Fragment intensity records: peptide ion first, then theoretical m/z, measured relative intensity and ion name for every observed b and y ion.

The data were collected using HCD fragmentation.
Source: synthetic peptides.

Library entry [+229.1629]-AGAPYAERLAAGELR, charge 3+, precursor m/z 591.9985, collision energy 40
175.119:68 <y1>
288.203:100 <y2>
301.207:12 <b1>
358.229:14 <b2>
429.266:78 <b3>
443.267:14 <y8^2>
474.267:9 <y4>
507.788:1 <y9^2>
523.285:14 <b8^2>
526.319:5 <b4>
543.307:3 <y10^2>
545.304:17 <y5>
579.827:3 <b9^2>
615.346:5 <b10^2>
616.341:28 <y6>
624.838:1 <y11^2>
650.864:5 <b11^2>
673.365:9 <y12^2>
679.375:16 <b12^2>
689.382:28 <b5>
708.883:2 <y13^2>
729.425:24 <y7>
737.394:7 <y14^2>
743.896:39 <b13^2>
760.419:14 <b6>
800.438:7 <b14^2>
889.462:6 <b7>

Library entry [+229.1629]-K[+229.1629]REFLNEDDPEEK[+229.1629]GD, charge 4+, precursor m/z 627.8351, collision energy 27
191.066:5 <y2>
339.187:1 <y4^2>
452.235:43 <y6^2>
459.275:3 <b7^3>
497.617:19 <b8^3>
509.748:3 <y7^2>
535.959:100 <b9^3>
548.324:30 <y3>
568.310:18 <b10^3>
611.325:35 <b11^3>
654.339:17 <b12^3>
677.367:29 <y4>
688.409:2 <b7^2>
745.922:13 <b8^2>
773.425:10 <b13^3>
803.435:91 <b9^2>
806.409:9 <y5>
903.462:12 <y6>
916.483:8 <b11^2>
1018.489:2 <y7>

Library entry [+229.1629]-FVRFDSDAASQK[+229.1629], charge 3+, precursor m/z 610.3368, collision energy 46
252.671:2 <y2^2>
316.708:40 <b3^2>
376.276:100 <y1>
377.239:76 <b1>
390.242:3 <b4^2>
447.755:75 <b5^2>
476.307:55 <b2>
491.271:6 <b6^2>
504.334:29 <y2>
548.785:86 <b7^2>
584.303:11 <b8^2>
591.366:46 <y3>
619.822:7 <b9^2>
632.408:5 <b3>
662.403:17 <y4>
727.367:2 <b11^2>
733.441:21 <y5>
779.477:2 <b4>
848.468:3 <y6>
894.503:13 <b5>
935.500:7 <y7>
1050.526:2 <y8>
1096.562:22 <b7>
1167.600:3 <b8>
1238.637:2 <b9>

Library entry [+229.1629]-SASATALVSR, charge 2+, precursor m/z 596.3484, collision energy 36
175.119:100 <y1>
262.151:9 <y2>
317.202:21 <b1>
388.239:9 <b2>
474.303:6 <y4>
475.271:10 <b3>
545.341:6 <y5>
546.308:14 <b4>
646.388:16 <y6>
647.356:30 <b5>
717.425:15 <y7>
718.393:100 <b6>
804.457:22 <y8>
831.477:81 <b7>
875.495:31 <y9>
930.546:28 <b8>